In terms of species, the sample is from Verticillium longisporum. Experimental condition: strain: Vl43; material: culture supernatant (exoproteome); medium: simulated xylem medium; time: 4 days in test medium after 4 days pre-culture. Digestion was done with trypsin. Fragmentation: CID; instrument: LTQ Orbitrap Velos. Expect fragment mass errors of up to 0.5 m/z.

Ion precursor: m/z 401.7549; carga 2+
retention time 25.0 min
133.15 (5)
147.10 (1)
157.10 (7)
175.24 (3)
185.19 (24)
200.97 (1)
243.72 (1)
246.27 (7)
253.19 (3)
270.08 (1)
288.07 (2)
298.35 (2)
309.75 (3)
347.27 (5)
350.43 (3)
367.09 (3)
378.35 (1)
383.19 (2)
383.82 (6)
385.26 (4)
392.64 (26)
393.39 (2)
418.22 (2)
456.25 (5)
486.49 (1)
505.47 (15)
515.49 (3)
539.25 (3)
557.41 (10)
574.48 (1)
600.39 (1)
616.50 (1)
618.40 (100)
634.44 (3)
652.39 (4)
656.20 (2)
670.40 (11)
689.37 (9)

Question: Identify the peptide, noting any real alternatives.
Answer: {"LALSTAVK": "secure, 99%"}

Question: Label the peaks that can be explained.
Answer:
m/z 618.40: y6
m/z 392.64: precursor-H2O++
m/z 185.19: b2
m/z 505.47: y5
m/z 557.41: b6
m/z 689.37: y7
m/z 157.10: a2
m/z 246.27: y2
m/z 385.26: b4
m/z 539.25: b6-H2O
m/z 253.19: y5++
m/z 309.75: y6++
m/z 418.22: y4

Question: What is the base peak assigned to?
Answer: At m/z 618.40 the ion is y6, which denotes the last 6 residues (LSTAVK), charge 1+.

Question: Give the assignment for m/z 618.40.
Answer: mz=618.40; ion=y6; description=the last 6 residues (LSTAVK), charge 1+

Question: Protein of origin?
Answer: glucan endo-1,3-beta-D-glucosidase (BN1708_001925, A0A0G4KD97), residues 484 to 491 (other genes whose proteins hold it: 5).

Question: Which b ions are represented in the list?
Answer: b2, b4 and b6.